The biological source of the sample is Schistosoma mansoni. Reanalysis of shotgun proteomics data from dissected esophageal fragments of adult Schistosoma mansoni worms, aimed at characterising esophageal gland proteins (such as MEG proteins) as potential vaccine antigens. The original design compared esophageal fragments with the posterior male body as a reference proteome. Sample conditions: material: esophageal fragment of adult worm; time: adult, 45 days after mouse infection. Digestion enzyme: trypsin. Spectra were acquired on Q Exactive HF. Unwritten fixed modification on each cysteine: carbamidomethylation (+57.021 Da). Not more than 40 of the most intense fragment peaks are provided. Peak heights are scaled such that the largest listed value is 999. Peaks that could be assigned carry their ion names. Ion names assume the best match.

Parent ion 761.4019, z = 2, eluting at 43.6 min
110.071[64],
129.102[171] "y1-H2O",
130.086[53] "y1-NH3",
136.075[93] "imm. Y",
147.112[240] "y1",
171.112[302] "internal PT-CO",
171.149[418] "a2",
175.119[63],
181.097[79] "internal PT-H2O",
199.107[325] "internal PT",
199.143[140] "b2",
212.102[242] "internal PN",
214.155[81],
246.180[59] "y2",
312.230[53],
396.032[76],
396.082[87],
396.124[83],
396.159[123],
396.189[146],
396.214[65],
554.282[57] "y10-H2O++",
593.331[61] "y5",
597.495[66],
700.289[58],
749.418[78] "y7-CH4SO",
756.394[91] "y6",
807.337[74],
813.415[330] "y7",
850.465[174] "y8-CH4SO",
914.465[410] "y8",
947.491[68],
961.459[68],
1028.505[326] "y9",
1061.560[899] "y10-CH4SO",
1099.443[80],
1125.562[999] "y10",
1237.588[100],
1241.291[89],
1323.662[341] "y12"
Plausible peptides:
* VVPTPNTGYSM(+15.99)IVK, probability 0.99
PTMs: oxidation on M11; Elemental formula: C68H112N16O21S; Theoretical neutral mass: 1520.7909 Da; Error: -1.1 ppm; Bonds covered: 9 of 13; Neutral mass: 1520.789 Da; Residues whose order the peaks leave open: P3-T4, S10-I12